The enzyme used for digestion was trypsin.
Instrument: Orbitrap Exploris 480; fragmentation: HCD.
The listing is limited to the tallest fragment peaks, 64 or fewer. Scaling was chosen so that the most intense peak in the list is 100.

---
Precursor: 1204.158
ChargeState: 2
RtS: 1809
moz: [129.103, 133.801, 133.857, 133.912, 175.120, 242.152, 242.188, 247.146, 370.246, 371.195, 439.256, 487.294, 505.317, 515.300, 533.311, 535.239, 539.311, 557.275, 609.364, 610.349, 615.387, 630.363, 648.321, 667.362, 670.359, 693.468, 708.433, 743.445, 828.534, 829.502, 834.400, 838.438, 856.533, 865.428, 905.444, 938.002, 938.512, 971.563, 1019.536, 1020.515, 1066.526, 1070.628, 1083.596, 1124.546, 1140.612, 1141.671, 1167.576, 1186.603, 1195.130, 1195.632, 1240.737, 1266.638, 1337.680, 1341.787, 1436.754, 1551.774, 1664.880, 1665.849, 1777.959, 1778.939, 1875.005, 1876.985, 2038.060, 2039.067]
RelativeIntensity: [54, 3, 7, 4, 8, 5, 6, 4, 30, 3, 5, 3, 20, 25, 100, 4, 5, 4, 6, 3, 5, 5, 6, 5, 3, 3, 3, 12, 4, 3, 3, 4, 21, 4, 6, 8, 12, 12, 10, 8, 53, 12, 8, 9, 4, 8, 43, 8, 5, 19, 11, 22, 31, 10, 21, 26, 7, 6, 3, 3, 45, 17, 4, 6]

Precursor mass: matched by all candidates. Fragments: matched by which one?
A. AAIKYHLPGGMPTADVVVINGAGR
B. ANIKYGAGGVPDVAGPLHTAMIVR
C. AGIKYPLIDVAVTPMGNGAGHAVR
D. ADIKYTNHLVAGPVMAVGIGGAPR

Candidate C. Matched b and y ions by option: 2 for A, 1 for B, 29 for C and 1 for D.

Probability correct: 0.99
Assignments:
175.120,y1
539.311,y5
610.349,y6
667.362,y7
838.438,y9
1066.526,y11
1167.576,y12
1266.638,y13
1337.680,y14
1436.754,y15
1551.774,y16
1664.880,y17
1777.959,y18
1875.005,y19
938.002,y19^2
2038.060,y20
1019.536,y20^2
1083.596,y21^2
242.152,b3
370.246,b4
533.311,b5
630.363,b6
743.445,b7
856.533,b8
971.563,b9
1070.628,b10
1141.671,b11
1240.737,b12
1341.787,b13
515.300,b5-H2O
505.317,a5
828.534,a8
1195.632,prec-NH3^2
242.188,int IK
439.256,int PLID
487.294,int YPLI
609.364,int PLIDVA
938.512,y19^2 13C
2039.067,y20 13C